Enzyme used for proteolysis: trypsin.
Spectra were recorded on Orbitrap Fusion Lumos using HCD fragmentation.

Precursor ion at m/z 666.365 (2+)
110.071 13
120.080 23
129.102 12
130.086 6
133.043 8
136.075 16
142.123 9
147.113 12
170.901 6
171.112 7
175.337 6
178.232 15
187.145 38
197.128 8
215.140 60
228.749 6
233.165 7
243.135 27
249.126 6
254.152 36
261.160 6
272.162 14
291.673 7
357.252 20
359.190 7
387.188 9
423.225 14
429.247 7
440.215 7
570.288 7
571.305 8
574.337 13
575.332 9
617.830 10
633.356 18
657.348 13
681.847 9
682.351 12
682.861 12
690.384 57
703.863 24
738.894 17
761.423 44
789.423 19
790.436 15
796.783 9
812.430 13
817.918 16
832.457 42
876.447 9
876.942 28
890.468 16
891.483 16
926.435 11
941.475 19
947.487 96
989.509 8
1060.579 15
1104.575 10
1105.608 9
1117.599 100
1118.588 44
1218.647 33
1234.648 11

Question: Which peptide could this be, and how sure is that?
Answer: ITGLDAAGPLFEK
Probability correct: 0.99

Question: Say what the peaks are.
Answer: y1 147.113; y3 423.225; y5 633.356; y6 690.384; y7 761.423; y8 832.457; y9 947.487; y10 1060.579; y11 1117.599; y12 1218.647; b2 215.140; b3 272.162; b6 571.305; y1-H2O 129.102; y1-NH3 130.086; b2-H2O 197.128; b3-H2O 254.152; b10-H2O 891.483; a2 187.145; prec-H2O²⁺ 657.348; int GL 171.112; int LF-CO 233.165; int LF 261.160; int TGLD 387.188; imm F 120.080

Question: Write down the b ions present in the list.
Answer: b2, b3 and b6.